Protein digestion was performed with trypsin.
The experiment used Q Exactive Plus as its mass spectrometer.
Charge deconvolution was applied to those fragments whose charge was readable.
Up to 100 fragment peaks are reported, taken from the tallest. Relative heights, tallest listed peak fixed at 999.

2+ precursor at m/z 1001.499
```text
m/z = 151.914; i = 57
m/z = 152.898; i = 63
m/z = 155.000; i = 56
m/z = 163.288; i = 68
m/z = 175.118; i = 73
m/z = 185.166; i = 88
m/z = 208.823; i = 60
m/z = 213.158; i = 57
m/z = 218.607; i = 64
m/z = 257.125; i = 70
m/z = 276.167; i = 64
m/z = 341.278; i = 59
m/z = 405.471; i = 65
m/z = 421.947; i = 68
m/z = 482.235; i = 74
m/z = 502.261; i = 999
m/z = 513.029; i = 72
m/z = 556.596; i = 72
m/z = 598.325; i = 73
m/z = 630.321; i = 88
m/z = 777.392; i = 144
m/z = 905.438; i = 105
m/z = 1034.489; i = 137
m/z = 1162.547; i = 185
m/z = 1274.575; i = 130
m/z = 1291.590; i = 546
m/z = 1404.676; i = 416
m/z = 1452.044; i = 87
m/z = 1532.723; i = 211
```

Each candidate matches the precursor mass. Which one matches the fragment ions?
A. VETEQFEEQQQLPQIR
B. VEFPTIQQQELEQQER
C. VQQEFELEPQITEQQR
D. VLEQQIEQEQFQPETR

It is D, VLEQQIEQEQFQPETR. Number of matched b and y ions: 1 for A, 1 for B, 1 for C and 13 for D.

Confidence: secure, 99%
What each peak is: 175.118 y1, 185.166 a2, 213.158 b2, 257.125 int. QQ, 276.167 y2, 502.261 y4, 598.325 b5, 630.321 y5, 777.392 y6, 905.438 y7, 1034.489 y8, 1162.547 y9, 1274.575 y10-NH3, 1291.590 y10, 1404.676 y11, 1532.723 y12